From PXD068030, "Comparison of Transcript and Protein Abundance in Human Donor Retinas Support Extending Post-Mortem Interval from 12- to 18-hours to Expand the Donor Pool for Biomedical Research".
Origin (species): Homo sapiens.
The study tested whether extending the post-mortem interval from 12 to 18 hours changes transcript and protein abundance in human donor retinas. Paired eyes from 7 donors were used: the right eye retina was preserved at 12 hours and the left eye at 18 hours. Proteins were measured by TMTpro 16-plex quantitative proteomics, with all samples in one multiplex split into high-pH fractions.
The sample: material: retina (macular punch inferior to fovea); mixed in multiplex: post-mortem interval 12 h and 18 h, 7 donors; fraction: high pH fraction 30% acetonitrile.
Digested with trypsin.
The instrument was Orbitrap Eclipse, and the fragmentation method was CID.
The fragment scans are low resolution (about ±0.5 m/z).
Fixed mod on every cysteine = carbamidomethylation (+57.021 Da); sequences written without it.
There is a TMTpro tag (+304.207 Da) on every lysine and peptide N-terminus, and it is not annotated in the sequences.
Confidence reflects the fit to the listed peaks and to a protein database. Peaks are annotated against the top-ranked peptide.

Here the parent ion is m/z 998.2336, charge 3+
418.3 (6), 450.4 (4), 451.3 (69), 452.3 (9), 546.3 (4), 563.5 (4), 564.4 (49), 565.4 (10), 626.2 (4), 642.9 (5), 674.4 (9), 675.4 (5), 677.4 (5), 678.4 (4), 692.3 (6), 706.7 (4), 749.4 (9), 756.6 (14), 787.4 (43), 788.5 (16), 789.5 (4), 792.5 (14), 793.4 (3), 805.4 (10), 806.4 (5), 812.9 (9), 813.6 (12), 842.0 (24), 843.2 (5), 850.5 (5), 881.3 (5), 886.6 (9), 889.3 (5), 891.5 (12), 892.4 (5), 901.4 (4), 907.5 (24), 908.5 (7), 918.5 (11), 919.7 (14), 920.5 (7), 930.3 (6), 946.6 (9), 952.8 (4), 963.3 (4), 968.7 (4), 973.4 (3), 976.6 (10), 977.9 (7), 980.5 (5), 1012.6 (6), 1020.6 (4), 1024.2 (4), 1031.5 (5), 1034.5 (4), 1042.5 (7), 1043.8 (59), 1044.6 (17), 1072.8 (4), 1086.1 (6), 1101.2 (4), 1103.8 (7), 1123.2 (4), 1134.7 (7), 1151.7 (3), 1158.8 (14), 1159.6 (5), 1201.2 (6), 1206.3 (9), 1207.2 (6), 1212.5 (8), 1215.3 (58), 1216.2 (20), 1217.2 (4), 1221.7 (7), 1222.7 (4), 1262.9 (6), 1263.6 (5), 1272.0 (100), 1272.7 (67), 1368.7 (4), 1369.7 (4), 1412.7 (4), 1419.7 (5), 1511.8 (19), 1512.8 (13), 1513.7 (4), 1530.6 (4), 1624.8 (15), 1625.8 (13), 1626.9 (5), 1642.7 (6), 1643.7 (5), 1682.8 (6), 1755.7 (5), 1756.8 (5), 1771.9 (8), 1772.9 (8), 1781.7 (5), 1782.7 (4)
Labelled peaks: y_1 at 451.3, y_2 at 564.4, y_3 at 677.4, y_4 at 792.5, y_5 at 907.5, y_6 at 1020.6, y_7 at 1134.7, y_8 at 1221.7, y_9 at 1368.7, y_17²⁺ at 1103.8, b_1 at 418.3, b_3 at 674.4, b_4 at 787.4, b_6 at 1012.6, b_10 at 1412.7, b_11 at 1511.8, b_11²⁺ at 756.6, b_12 at 1624.8, b_12²⁺ at 812.9, b_13 at 1771.9, b_13²⁺ at 886.6, b_16²⁺ at 1043.8, b_17²⁺ at 1101.2, b_18²⁺ at 1158.8, b_19²⁺ at 1215.3, b_20²⁺ at 1272.0, b_19-H2O²⁺ at 1206.3, y_1 iso1 at 452.3, y_2 iso1 at 565.4, b_3 iso1 at 675.4, b_4 iso1 at 788.5, y_4 iso1 at 793.4, y_5 iso1 at 908.5, y_8 iso1 at 1222.7, y_9 iso1 at 1369.7, b_11 iso1 at 1512.8, b_12 iso1 at 1625.8, b_13 iso1 at 1772.9
ID: LQQLPQGDLDVLFSNIDDIIK
Conf.: 0.99
Other candidates: none close
PTMs: only the fixed ones | Formula: C123[13C]14H224N28[15N]4O41 | Calculated mass: 2991.6778 Da | Mass error: +0.4 ppm | Explained intensity: 59% | Protein: Rho guanine nucleotide exchange factor 37 (ARHGEF37, A1IGU5) | Residues: 60-80 | Taxon: Homo sapiens | Measured neutral mass: 2991.679 Da